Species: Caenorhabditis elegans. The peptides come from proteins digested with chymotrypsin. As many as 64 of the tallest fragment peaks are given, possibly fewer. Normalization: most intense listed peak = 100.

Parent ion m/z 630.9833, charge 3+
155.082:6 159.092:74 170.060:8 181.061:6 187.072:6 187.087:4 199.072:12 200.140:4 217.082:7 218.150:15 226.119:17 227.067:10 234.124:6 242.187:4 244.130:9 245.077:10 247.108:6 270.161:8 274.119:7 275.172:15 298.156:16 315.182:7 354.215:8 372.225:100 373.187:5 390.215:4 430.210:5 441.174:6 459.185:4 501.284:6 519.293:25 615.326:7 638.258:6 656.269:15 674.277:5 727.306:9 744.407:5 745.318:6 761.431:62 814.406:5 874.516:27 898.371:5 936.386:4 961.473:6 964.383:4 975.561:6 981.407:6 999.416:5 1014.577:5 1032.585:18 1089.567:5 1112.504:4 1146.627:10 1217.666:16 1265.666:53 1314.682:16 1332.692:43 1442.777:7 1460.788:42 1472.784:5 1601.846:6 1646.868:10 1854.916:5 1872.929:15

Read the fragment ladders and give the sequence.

Precursor neutral mass is 1889.928 Da (m/z 630.9833, charge state 3+).

Start at 19.018 (water plus a proton) and follow the y series from the C-terminus:
y2 218.150: +199.132 = possibly A + K (order not shown)
y3 275.172: +57.022 = G
y4 372.225: +97.053 = P
y5 519.293: +147.068 = F
y7 761.431: +242.138 = possibly E + L/I, or K + N (order not shown)
y8 874.516: +113.085 = L/I
y9 975.561: +101.045 = T
y10 1032.585: +57.024 = G
y11 1146.627: +114.042 = N
y12 1217.666: +71.039 = A
y13 1332.692: +115.026 = D
y14 1460.788: +128.096 = K
y15 1646.868: +186.080 = W
What remains between the final y ion and the whole peptide (MH+)? 244.07 = possibly D + E (order not shown)

Starting from a proton (1.007), the b series reads from the N-terminus:
b2 245.077: +244.070 = possibly D + E, or M(+15.99) + P (order not shown)
b 674.277: +429.200 = a stretch of undetermined residues
b 745.318: +71.041 = A

Result: <gap 244.070>WKDANGTL<gap 242.138>FPG<gap 199.132>, incomplete where a mass is shown. L stands for leucine or isoleucine, which have the same mass.

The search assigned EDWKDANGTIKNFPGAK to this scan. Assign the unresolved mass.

Gap 244.070 -> ED (244.070)
Gap 242.138 -> KN (242.138)
Gap 199.132 -> AK (199.132)
The peptide's calculated mass is 1889.927 Da.

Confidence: confident, 99%
Peak labels: 155.082 (internal PG) | 159.092 (W immonium) | 187.072 (internal DA) | 200.140 (y2-H2O) | 217.082 (a2) | 218.150 (y2) | 226.119 (internal PGA) | 227.067 (b2-H2O) | 242.187 (internal IK) | 244.130 (internal KD) | 245.077 (b2) | 275.172 (y3) | 315.182 (internal WK) | 354.215 (y4-H2O) | 372.225 (y4) | 373.187 (internal FPGA) | 390.215 (internal KNF) | 430.210 (internal DWK) | 519.293 (y5) | 656.269 (b5-H2O) | 674.277 (b5) | 727.306 (b6-H2O) | 744.407 (y7-NH3) | 745.318 (b6) | 761.431 (y7) | 874.516 (y8) | 898.371 (b8-H2O) | 975.561 (y9) | 999.416 (b9-H2O) | 1014.577 (y10-H2O) | 1032.585 (y10) | 1112.504 (b10-H2O) | 1146.627 (y11) | 1217.666 (y12) | 1314.682 (y13-H2O) | 1332.692 (y13) | 1442.777 (y14-H2O) | 1460.788 (y14) | 1646.868 (y15)